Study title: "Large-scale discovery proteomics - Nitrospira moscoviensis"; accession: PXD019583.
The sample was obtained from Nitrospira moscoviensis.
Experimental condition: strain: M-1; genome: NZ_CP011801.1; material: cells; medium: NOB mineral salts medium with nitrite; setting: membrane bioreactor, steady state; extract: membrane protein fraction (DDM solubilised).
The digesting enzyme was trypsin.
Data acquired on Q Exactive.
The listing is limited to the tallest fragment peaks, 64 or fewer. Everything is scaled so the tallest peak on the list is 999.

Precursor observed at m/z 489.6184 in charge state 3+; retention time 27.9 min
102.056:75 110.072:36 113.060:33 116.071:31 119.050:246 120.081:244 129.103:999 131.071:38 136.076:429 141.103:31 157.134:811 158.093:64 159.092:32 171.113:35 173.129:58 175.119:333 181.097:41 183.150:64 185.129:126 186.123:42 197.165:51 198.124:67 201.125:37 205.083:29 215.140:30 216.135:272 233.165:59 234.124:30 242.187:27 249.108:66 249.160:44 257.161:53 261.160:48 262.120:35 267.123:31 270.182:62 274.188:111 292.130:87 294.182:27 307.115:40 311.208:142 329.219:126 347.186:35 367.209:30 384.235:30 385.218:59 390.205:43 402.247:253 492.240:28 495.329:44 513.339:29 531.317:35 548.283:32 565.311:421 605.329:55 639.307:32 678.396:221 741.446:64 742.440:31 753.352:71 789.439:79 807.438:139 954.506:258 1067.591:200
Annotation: imm. E = 102.06, imm. F = 120.08, imm. Y = 136.08, a2 = 157.13, y1-NH3 = 158.09, int IS-CO = 173.13, y1 = 175.12, b2 = 185.13, int SK-H2O = 198.12, int IS = 201.13, int SK = 216.14, int LF-CO = 233.17, int KL = 242.19, y2-NH3 = 257.16, int LF = 261.16, y2 = 274.19, int YQ = 292.13, int ISK-H2O = 311.21, int ISK = 329.22, y3-H2O = 384.24, y3-NH3 = 385.22, int LFE = 390.21, y3 = 402.25, b5-H2O = 495.33, b5 = 513.34, y4-NH3 = 548.28, y4 = 565.31, y5 = 678.40, y6 = 807.44, y7 = 954.51, y8 = 1067.59
Plausible peptides:
- AISKLFELYQVR	0.99
Precursor mass error: +2.8 ppm | Cleavages seen: 9 of 11 | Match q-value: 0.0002 | Taxon: Nitrospira moscoviensis | Neutral mass: 1465.833 Da | Order taken from the database: A1-I2, S3-K4